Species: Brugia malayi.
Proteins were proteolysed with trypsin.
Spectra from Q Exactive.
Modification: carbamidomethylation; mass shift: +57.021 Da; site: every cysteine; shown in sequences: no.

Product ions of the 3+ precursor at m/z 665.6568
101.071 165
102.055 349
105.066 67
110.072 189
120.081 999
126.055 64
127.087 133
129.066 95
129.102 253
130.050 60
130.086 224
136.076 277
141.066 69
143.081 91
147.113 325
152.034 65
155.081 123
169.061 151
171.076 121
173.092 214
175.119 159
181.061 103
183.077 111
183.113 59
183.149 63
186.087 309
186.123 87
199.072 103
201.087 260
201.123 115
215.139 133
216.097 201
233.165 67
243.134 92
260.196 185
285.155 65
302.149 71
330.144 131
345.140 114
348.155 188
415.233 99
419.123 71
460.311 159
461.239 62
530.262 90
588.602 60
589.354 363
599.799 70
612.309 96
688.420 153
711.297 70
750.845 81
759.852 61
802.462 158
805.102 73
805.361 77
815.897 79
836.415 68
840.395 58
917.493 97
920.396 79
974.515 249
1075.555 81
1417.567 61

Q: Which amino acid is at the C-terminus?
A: Residue: lysine (K).

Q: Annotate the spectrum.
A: 147.113 -> y1 +K; 260.196 -> y2 +I; 460.311 -> y4 +SL; 589.354 -> y5 +E; 688.420 -> y6 +V; 802.462 -> y7 +N; 917.493 -> y8 +D; 974.515 -> y9 +G; 1075.555 -> y10 +T; 201.087 -> b2 +EA; 348.155 -> b3 +F; 461.239 -> b4 +L; 920.396 -> b8; 129.102 -> y1-H2O; 130.086 -> y1-NH3; 815.897 -> y15-NH3^2; 183.077 -> b2-H2O; 330.144 -> b3-H2O; 530.262 -> b5-H2O; 102.055 -> a1; 173.092 -> a2; 183.113 -> int LS-H2O; 201.123 -> int LS; 216.097 -> int SQ; 345.140 -> int SQE; 101.071 -> Imm-Q; 120.081 -> Imm-F

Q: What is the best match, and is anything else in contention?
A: EAFLSQEDTGDNVESLIK
Match confidence: 99%
Runners-up: none found

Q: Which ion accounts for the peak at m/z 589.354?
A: m/z 589.354 is assigned as y5, that is, the last 5 residues (ESLIK), charge 1+.

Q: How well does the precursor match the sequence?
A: theoretical_mz=665.6566; error=+0.3 ppm.

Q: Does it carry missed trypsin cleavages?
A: The peptide contains none.

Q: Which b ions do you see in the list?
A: b2, b3, b4 and b8.